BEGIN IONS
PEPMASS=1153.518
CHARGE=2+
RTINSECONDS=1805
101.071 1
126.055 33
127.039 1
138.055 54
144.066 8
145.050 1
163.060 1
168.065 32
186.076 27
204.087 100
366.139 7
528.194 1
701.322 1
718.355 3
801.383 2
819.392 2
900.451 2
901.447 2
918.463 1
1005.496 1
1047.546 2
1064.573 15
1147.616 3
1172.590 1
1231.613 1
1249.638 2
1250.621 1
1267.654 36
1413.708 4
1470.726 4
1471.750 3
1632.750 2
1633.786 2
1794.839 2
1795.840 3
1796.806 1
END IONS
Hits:
#1 VAQASN[Glycan:HexNAc3Hex3Fuc1]FTVK (90%)
Modifications: an N-glycan of composition HexNAc3Hex3Fuc1 on N6
Theoretical neutral mass: 2305.0207 Da
Cleavages seen: 3 of 9
From protein: LD29322p (Dmel\CG8507, Q9VH64)
Residues whose order the peaks leave open: V1-F7
Fragment matches:
- 101.071: imm(Q)
- 138.055: HexNAc fragment
- 144.066: HexNAc fragment
- 168.065: HexNAc-2H2O
- 186.076: HexNAc-H2O
- 204.087: HexNAc
- 366.139: HexHexNAc
- 528.194: Hex2HexNAc
- 701.322: b7-NH3
- 718.355: b7
- 801.383: b8-H2O
- 819.392: b8
- 900.451: b9-H2O
- 901.447: b9-NH3
- 918.463: b9
- 1064.573: Y0
- 1267.654: Y1
- 1413.708: Y1+Fuc
- 1470.726: Y2
- 1794.839: Y4
- 1795.840: Y4 13C

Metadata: The sample derives from Drosophila melanogaster. The peptides result from digestion with trypsin. Recorded with HCD fragmentation (instrument: Q Exactive).